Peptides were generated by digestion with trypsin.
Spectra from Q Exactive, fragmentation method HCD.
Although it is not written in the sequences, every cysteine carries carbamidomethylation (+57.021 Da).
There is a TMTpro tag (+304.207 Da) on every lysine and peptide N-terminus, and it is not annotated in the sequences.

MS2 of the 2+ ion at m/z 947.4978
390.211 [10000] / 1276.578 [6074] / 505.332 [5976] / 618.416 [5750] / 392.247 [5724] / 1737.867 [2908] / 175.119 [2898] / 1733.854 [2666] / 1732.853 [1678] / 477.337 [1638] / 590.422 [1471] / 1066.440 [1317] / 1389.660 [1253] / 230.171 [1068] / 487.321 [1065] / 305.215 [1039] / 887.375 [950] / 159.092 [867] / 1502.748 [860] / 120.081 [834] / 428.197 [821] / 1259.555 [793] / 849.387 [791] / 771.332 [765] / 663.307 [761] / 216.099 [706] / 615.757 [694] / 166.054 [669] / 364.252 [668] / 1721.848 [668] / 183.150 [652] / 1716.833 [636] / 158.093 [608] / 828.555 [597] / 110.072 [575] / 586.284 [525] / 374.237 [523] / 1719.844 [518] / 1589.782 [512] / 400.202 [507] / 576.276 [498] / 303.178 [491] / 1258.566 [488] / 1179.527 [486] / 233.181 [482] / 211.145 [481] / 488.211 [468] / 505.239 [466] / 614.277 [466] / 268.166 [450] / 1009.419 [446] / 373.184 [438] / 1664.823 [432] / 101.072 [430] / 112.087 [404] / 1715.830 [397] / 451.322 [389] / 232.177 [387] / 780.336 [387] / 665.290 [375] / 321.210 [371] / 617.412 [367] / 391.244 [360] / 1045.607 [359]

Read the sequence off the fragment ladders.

The 2+ precursor ion, m/z 947.4978, has neutral mass 1892.981 Da.

y-ion ladder, read starting at the C-terminus, from H2O plus a proton (19.018):
y1 175.119: +156.101 = R
y2 303.178: +128.059 = Q
y3 390.211: +87.033 = S
y4 505.239: +115.028 = D
y5 576.276: +71.037 = A
y6 663.307: +87.031 = S
y7 849.387: +186.080 = W
y8 1009.419: +160.032 = C(+57.02)
y9 1066.440: +57.021 = G
y10 1179.527: +113.087 = L/I
y11 1276.578: +97.051 = P
y12 1389.660: +113.082 = L/I
y13 1502.748: +113.088 = L/I
Whole peptide (MH+) minus the last y ion: 391.24 = S with the terminal +304.21

The b-ion series, read from the N-terminus, with a start of 1.007 (one proton):
b1 392.247: +391.240 = S with the terminal +304.21
b2 505.332: +113.085 = L/I
b3 618.416: +113.084 = L/I
b5 828.555: +210.139 = a gap, perhaps L/I + P
b7 1045.607: +217.052 = a gap, perhaps C(+57.02) + G

We match the spectrum to SLLPLGCWSADSQR, calculated mass 1892.974 Da. The mass differences alone cannot distinguish L from I.

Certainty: confident
Peak identities:
Q immonium 101.07
R-NH3 immonium 112.09
y1-NH3 158.09
W immonium 159.09
y1 175.12
internal-LP-CO 183.15
internal-LP 211.15
internal-SQ 216.10
internal-PLG 268.17
y2 303.18
cleaved tag 305.22
a1 364.25
y3-NH3 373.18
y3 390.21
b1 392.25
internal-PLGC 428.20
a2 477.34
b2-H2O 487.32
y4-NH3 488.21
y4 505.24
b2 505.33
y5 576.28
a3 590.42
internal-PLGCW 614.28
b3 618.42
y6 663.31
b5 828.56
y7 849.39
y8 1009.42
b7 1045.61
y9 1066.44
y10 1179.53
y11-H2O 1258.57
y11-NH3 1259.56
y11 1276.58
y12 1389.66
y13 1502.75